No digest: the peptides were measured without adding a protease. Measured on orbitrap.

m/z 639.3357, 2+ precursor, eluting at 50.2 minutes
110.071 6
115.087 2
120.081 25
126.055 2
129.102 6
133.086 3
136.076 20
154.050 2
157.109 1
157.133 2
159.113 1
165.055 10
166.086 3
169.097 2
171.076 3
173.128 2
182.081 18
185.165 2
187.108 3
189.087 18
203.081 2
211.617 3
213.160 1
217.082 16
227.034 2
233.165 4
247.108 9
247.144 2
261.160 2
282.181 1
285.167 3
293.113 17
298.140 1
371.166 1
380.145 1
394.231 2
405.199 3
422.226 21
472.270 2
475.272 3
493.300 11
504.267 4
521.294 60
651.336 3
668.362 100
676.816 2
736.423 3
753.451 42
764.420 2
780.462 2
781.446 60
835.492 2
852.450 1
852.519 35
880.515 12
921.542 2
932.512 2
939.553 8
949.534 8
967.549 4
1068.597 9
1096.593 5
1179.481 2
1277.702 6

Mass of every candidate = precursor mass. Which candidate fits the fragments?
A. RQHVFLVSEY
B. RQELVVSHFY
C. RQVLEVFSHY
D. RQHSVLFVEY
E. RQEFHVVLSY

RQHVFLVSEY, choice A. Matching the b and y ions to the spectrum gives 9 for A, 5 for B, 3 for C, 5 for D and 3 for E.

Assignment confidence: 0.99
Peaks accounted for: Imm-H = 110.07, Imm-F = 120.08, Imm-Y = 136.08, internal-VS-CO = 159.11, internal-VS-H2O = 169.10, y1 = 182.08, internal-LV-CO = 185.17, internal-VS = 187.11, internal-SE-CO = 189.09, internal-LV = 213.16, internal-SE = 217.08, internal-FL-CO = 233.17, internal-VF = 247.14, internal-FL = 261.16, b2 = 285.17, y2-H2O = 293.11, y3-H2O = 380.15, a3 = 394.23, b3-NH3 = 405.20, b3 = 422.23, b8-H2O++ = 475.27, a4 = 493.30, b4-NH3 = 504.27, b4 = 521.29, b5-NH3 = 651.34, b5 = 668.36, a6 = 753.45, b6-NH3 = 764.42, b6 = 781.45, a7 = 852.52, b7 = 880.52, a8 = 939.55, b8-H2O = 949.53, b8 = 967.55, a9 = 1068.60, b9 = 1096.59